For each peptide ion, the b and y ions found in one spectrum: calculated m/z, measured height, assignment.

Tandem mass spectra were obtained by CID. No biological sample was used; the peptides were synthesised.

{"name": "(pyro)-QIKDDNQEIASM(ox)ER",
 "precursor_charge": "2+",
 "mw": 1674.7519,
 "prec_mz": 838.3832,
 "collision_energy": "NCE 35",
 "mzs": [304.162, 353.218, 451.197, 468.245, 538.229, 547.251, 583.272, 609.266, 662.278, 686.806, 697.315, 722.350, 726.325, 751.327, 825.374, 851.393, 954.416, 979.451, 1067.500, 1093.494, 1138.537, 1208.521, 1225.570, 1323.548, 1372.605, 1501.647],
 "intensities": [50, 40, 100, 250, 440, 20, 540, 1000, 50, 10, 160, 620, 420, 10, 90, 320, 110, 220, 180, 580, 130, 310, 40, 290, 10, 60],
 "ann": ["y2", "b3", "y3", "b4", "y4", "y9++", "b5", "y5", "y11++", "b12++", "b6", "y6", "y12++", "b13++", "b7", "y7", "b8", "y8", "b9", "y9", "b10", "y10", "b11", "y11", "b12", "b13"]}

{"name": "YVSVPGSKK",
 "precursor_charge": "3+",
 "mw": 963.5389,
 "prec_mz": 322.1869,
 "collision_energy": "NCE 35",
 "mzs": [147.113, 258.661, 263.139, 308.195, 351.711, 401.245, 419.261, 516.314],
 "intensities": [20, 230, 270, 20, 1000, 130, 30, 270],
 "ann": ["y1", "y5++", "b2", "y6++", "y7++", "y8++", "y4", "y5"]}

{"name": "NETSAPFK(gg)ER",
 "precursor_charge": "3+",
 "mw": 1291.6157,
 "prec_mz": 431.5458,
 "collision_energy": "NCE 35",
 "mzs": [175.119, 244.093, 273.653, 304.162, 345.140, 347.188, 395.714, 474.749, 495.238, 503.210, 525.272, 546.299, 589.794, 600.262, 693.368, 747.331, 790.421],
 "intensities": [30, 210, 90, 150, 20, 30, 710, 140, 10, 50, 1000, 130, 140, 40, 50, 10, 60],
 "ann": ["y1", "b2", "y3++", "y2", "b3", "y4++", "y5++", "y7++", "b8++", "b5", "y8++", "y3", "y9++", "b6", "y4", "b7", "y5"]}